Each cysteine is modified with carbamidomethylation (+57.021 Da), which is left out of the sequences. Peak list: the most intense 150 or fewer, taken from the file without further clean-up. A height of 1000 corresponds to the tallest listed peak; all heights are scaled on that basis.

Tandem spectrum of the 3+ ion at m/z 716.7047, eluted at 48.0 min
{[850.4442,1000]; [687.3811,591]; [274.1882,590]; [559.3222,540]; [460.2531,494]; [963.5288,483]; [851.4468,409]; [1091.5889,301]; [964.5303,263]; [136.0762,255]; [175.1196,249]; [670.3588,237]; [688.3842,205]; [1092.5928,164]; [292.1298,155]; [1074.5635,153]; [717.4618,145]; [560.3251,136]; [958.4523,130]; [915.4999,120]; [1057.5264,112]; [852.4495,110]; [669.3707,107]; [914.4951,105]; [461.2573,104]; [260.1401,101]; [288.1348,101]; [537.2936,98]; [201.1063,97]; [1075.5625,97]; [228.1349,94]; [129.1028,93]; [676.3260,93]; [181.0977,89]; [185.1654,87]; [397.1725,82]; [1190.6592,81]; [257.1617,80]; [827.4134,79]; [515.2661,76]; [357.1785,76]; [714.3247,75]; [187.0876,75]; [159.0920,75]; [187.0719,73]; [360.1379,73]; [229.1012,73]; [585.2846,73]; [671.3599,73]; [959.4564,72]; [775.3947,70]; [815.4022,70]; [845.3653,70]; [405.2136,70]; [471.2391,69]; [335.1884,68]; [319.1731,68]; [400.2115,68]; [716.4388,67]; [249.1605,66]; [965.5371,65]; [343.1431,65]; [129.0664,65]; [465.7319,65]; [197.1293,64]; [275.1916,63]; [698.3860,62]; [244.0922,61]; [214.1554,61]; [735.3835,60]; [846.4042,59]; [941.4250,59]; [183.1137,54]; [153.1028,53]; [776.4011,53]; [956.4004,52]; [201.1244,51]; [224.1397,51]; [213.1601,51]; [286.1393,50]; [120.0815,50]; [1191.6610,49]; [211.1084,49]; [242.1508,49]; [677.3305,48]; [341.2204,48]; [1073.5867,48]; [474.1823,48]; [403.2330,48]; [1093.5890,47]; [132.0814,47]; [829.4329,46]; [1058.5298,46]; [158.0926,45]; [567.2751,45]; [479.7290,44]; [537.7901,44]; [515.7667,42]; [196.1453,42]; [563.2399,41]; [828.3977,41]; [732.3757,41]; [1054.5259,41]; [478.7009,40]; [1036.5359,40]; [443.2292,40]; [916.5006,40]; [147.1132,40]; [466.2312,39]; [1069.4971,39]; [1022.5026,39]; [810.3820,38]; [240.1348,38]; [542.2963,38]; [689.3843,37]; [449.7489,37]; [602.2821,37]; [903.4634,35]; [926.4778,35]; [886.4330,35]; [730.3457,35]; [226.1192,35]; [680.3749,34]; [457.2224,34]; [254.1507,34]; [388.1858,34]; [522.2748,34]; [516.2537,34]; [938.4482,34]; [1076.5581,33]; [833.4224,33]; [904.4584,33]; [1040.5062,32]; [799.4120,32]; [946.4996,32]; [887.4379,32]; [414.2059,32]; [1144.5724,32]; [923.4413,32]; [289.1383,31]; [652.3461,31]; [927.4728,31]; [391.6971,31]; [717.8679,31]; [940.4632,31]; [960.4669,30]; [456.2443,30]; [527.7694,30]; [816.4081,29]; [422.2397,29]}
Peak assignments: y1 +R 175.1196, y2 +V 274.1882, y3 +E 403.2330, y4 +G 460.2531, y5 +V 559.3222, y6 +Q 687.3811, y7 +Y 850.4442, y8 +L 963.5288, y9 +Q 1091.5889, y10 +V 1190.6592, b2 +MP 229.1012, b4 +MN 474.1823, b5 +K 602.2821, b7 +NE 845.3653, b8 +L 958.4523, b8++ 479.7290, b9 +V 1057.5264, y1-NH3 158.0926, y2-NH3 257.1617, y4-NH3 443.2292, y5-NH3 542.2963, y6-H2O 669.3707, y6-NH3 670.3588, y6-H2O++ 335.1884, y7-NH3 833.4224, y8-NH3 946.4996, y9-H2O 1073.5867, y9-NH3 1074.5635, y9-H2O++ 537.2936, b8-NH3 941.4250, a2 201.1063, LV-CO internal 185.1654, GE internal 187.0719, LV internal 213.1601, QL-CO internal 214.1554, VQ internal 228.1349, QL internal 242.1508, NE internal 244.0922, VGE internal 286.1393, YQ internal 292.1298, LVQ internal 341.2204, PMN internal 343.1431, NEL internal 357.1785, QLY internal 405.2136, NELV internal 456.2443, PMNK internal 471.2391, PMNKN internal 585.2846, PMNKNE internal 714.3247, imm Y 136.0762, y2 isotope 275.1916, y4 isotope 461.2573, y9-H2O++ isotope 537.7901, y5 isotope 560.3251, y6-NH3 isotope 671.3599, y6 isotope 688.3842, y6 2nd isotope 689.3843, y7 isotope 851.4468, y7 2nd isotope 852.4495, b8 isotope 959.4564, b8 2nd isotope 960.4669, y8 isotope 964.5303, y8 2nd isotope 965.5371, b9 isotope 1058.5298, y9-NH3 isotope 1075.5625, y9-NH3 2nd isotope 1076.5581, y9 isotope 1092.5928, y9 2nd isotope 1093.5890, y10 isotope 1191.6610
Ranking: {"MPMNKNELVQLYQVGEVR": "firm"}
Mods: none; Theoretical neutral mass: 2147.0867 Da; Error: +2.6 ppm; Matched intensity: 69%; Bond coverage: 14 of 17; Protein: Beta-1,4-glucuronyltransferase 1 (B4GAT1, O43505); Residues: 268-285; Organism: Homo sapiens; Observed mass: 2147.092 Da; Residues whose order the peaks leave open: M1-P2, M3-N4, N6-E7

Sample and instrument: Source species: Homo sapiens. Digestion protease: trypsin. The fragments were produced by HCD.